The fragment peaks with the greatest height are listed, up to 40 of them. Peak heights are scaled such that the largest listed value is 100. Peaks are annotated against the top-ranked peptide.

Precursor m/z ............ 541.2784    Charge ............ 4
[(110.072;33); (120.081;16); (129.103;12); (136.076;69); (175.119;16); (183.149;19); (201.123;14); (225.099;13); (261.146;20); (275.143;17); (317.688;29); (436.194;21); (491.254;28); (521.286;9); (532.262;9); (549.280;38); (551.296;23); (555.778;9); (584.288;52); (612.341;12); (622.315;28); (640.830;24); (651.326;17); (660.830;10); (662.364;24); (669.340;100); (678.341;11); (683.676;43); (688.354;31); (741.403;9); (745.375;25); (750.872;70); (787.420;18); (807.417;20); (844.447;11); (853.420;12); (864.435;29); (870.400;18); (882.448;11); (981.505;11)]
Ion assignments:
| m/z | ion |
|---|---|
| 175.12 | y1+ |
| 551.30 | y4+ |
| 745.38 | y5+ |
| 844.45 | y6+ |
| 981.51 | y7+ |
| 491.25 | y7++ |
| 555.78 | y8++ |
| 584.29 | y9++ |
| 640.83 | y10++ |
| 669.34 | y11++ |
| 750.87 | y12++ |
| 807.42 | y13++ |
| 864.44 | y14++ |
| 622.32 | y15+++ |
| 651.33 | y16+++ |
| 683.68 | y17+++ |
| 549.28 | b5+ |
| 275.14 | b5++ |
| 662.36 | b6+ |
| 882.45 | b8+ |
| 660.83 | y11-NH3++ |
| 183.15 | a2+ |
| 521.29 | a5+ |
| 225.10 | int SH |
| 436.19 | int PSHN |
| 110.07 | imm H |
| 120.08 | imm F |
| 136.08 | imm Y |
Putative peptide: LPSHNIYGLGEHVH[Carbamidomethyl]QTFR
Probability correct: 35%
Also possible: LPSHNIYGLGEH[Carbamidomethyl]VHQTFR, probability 35%
The doubt is over which residue is modified.

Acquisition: Source species: Danio rerio. Conditions of this sample: material: gastrointestinal tract. For digestion, trypsin was used. MS2 spectra: HCD, acquired on Q Exactive HF.